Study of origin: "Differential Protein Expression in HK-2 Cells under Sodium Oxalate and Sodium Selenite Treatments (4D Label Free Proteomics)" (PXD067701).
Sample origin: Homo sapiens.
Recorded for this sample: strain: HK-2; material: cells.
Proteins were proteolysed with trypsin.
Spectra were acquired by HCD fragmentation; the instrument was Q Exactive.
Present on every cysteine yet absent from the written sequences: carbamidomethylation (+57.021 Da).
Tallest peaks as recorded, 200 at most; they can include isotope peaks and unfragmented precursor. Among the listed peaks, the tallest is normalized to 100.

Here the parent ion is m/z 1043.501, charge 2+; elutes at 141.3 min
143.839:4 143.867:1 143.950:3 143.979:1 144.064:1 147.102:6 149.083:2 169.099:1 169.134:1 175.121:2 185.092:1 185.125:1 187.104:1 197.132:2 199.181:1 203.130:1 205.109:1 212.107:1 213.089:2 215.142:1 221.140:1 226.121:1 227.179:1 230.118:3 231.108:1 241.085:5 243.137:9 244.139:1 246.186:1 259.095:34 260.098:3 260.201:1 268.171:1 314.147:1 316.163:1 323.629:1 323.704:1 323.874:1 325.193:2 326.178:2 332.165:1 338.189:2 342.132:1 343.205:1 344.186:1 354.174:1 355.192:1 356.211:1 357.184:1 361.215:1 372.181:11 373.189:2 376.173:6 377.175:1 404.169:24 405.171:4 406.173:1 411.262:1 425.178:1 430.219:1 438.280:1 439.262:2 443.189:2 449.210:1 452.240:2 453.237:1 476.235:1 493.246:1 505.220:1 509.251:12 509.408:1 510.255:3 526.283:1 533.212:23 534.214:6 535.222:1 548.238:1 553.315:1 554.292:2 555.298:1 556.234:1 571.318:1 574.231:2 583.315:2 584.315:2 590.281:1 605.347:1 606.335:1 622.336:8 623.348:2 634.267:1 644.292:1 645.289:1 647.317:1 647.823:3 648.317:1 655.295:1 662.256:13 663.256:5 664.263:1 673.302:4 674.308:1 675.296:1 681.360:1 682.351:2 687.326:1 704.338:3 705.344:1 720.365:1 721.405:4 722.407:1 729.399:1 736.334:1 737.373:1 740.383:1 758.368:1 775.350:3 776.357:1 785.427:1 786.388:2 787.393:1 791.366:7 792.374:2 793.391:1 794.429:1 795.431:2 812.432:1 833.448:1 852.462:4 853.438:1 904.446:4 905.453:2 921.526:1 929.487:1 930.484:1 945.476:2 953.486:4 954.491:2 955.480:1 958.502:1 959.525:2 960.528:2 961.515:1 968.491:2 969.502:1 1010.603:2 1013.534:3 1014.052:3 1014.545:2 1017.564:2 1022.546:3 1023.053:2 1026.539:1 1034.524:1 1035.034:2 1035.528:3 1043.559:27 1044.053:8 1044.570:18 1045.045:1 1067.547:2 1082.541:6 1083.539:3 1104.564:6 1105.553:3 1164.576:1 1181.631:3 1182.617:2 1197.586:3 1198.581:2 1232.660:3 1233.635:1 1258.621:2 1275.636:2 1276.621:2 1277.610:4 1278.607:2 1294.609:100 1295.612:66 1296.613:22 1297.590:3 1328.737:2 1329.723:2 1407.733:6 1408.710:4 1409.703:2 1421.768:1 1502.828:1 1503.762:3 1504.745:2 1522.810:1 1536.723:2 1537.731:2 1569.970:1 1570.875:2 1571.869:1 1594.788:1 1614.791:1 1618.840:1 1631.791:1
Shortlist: {"CFIEEIPDETMVIGNYR": "99%"}
Formula: C91H140N22O30S2
Matched intensity: 40%
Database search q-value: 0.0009
Stretches of unproven order: C1-E4, G14-N15
Identified fragments: 175.121 -> y1, 338.189 -> y2, 509.251 -> y4, 622.336 -> y5, 721.405 -> y6, 852.462 -> y7, 953.486 -> y8, 1082.541 -> y9, 1197.586 -> y10, 1294.609 -> y11, 647.823 -> y11^2+, 1407.733 -> y12, 704.338 -> y12^2+, 1536.723 -> y13, 590.281 -> y10-18^2+, 1276.621 -> y11-18, 1277.610 -> y11-17, 332.165 -> int. TMV, 342.132 -> int. PDE, 372.181 -> int. IEE, 510.255 -> y4 iso1, 722.407 -> y6 iso1, 954.491 -> y8 iso1, 1083.539 -> y9 iso1, 1198.581 -> y10 iso1, 1278.607 -> y11-17 iso1, 1295.612 -> y11 iso1, 1296.613 -> y11 iso2, 1537.731 -> y13 iso1